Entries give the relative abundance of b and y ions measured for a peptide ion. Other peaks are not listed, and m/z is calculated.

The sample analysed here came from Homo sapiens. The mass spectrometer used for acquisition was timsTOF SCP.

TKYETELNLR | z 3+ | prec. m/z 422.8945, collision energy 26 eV
288.20	24	y2
393.21	37	b3
402.25	32	y3
433.22	32	b7 2+
515.33	100	y4
522.26	48	b4
623.30	47	b5
644.37	54	y5
745.42	20	y6
752.35	36	b6
865.43	26	b7
874.46	4	y7
1037.53	9	y8

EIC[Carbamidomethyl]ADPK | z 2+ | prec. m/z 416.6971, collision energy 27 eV
244.17	100	y2
359.19	54	y3
430.23	92	y4
590.26	63	y5
703.34	55	y6

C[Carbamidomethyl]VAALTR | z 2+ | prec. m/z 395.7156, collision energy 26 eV
260.11	21	b2
276.17	12	y2
331.14	11	b3
389.25	24	y3
460.29	30	y4
531.32	100	y5
630.39	27	y6

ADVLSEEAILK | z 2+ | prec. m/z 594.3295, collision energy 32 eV
286.14	20	b3
373.28	50	y3
399.22	73	b4
444.32	34	y4
573.36	63	y5
615.30	31	b6
702.40	65	y6
789.44	100	y7
902.52	99	y8
1001.59	27	y9
1116.61	21	y10

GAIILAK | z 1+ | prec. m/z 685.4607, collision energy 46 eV
218.15	68	y2
242.15	88	b3
331.23	57	y3
355.23	100	b4
444.32	41	y4
468.32	77	b5
539.36	49	b6
557.40	46	y5
628.44	54	y6

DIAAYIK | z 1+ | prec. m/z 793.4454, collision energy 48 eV
229.12	34	b2
300.16	60	b3
371.19	78	b4
423.26	100	y3
494.30	54	y4
534.26	98	b5
565.33	65	y5
647.34	44	b6
678.42	27	y6